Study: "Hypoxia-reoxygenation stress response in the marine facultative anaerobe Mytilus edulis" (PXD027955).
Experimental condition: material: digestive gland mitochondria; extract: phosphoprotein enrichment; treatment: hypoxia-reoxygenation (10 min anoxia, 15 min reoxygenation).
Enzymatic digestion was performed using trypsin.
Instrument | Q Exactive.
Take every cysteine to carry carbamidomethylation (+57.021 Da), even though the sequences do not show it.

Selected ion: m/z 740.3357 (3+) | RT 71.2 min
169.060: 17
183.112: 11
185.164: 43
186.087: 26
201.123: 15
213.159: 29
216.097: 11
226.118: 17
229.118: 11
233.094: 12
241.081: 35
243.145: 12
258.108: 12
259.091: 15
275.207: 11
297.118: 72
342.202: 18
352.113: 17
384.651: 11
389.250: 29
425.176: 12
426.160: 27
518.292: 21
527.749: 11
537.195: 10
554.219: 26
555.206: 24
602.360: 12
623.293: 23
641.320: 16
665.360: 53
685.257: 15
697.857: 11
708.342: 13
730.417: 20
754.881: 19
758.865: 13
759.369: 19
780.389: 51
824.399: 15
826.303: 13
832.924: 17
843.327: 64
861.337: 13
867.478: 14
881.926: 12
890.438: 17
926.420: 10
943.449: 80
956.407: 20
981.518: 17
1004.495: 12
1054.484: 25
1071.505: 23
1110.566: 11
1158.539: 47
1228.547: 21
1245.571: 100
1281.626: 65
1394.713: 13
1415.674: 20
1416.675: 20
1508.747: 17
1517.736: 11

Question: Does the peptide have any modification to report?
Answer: Nope.

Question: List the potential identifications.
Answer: QGQEEMTGISSQYDFENKK 99%

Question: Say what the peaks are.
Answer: 169.06 (b2-NH3); 183.11 (IS-H2O internal); 186.09 (b2); 201.12 (IS internal); 216.10 (SQ internal); 233.09 (MT internal); 241.08 (EE-H2O internal); 243.15 (NK internal); 258.11 (QE internal); 259.09 (EE internal); 275.21 (y2); 297.12 (b3-NH3); 389.25 (y3); 425.18 (b4-H2O); 426.16 (b4-NH3); 518.29 (y4); 527.75 (y8-NH3++); 554.22 (b5-H2O); 555.21 (b5-NH3); 623.29 (y10++); 665.36 (y5); 685.26 (b6-H2O); 708.34 (y12++); 758.87 (y13++); 759.37 (y13++ isotope); 780.39 (y6); 843.33 (b8-H2O); 861.34 (b8); 926.42 (y7-NH3); 943.45 (y7); 956.41 (b9-H2O); 1054.48 (y8-NH3); 1071.51 (y8); 1158.54 (y9); 1228.55 (y10-NH3); 1245.57 (y10); 1415.67 (y12); 1416.68 (y12 isotope)

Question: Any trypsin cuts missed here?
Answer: 1, on the C-terminal side of K18.

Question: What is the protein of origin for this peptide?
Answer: Uncharacterized protein (MEDL_11222, A0A8S3QT49), residues 560 to 578.

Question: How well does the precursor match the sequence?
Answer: Error +0.2 ppm vs. calculated m/z 740.3356.

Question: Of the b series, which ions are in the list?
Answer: b2 and b8.